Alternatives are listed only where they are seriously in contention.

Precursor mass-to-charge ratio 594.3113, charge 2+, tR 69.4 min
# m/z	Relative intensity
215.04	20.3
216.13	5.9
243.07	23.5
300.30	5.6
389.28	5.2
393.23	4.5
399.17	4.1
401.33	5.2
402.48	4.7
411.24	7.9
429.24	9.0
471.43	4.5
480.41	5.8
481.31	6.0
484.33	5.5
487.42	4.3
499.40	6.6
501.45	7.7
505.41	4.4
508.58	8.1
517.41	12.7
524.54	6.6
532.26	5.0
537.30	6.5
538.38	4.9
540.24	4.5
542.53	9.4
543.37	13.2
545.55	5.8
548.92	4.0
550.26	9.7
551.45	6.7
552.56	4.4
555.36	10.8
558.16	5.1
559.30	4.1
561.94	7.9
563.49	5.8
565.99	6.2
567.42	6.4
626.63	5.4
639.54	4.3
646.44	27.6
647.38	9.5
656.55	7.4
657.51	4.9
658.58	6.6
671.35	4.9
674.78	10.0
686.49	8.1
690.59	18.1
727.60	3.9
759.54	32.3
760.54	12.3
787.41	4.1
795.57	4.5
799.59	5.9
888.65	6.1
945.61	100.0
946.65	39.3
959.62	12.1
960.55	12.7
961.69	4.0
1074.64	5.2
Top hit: LEGELEQLEK, confident
PTMs: none | Elemental formula: C51H86N12O20 | Order taken from the database: L8-K10
Matched peaks:
y3 389.28
y4 517.41
y5 646.44
y6 759.54
y7 888.65
y8 945.61
y9 1074.64
b2 243.07
b3 300.30
b4 429.24
b5 542.53
b6 671.35
b7 799.59
y4-H2O 499.40
b4-H2O 411.24
a4 401.33
y5 isotope 647.38
y6 isotope 760.54
y8 isotope 946.65

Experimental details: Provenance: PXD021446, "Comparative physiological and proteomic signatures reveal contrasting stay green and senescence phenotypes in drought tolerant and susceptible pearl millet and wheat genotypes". The study's record names Triticum aestivum and [Pennisetum] glaucum subsp. monodii. Comparative physiological and proteomic study of drought stress responses in drought-tolerant and susceptible genotypes of pearl millet (843-22B, ICTP8203) and wheat (White Fife, TRI 5630). Roots, leaves and seeds were collected from well-watered control and drought-stressed plants with four biological replicates per condition to define stay-green and senescence proteome signatures. Recorded for this sample: extract: total protein, SDS-PAGE pre-fractionated, in-gel tryptic digest. Protein cleavage by trypsin. Fragmentation: CID; instrument: LTQ Orbitrap Elite. The fragment scans are low resolution (about ±0.5 m/z).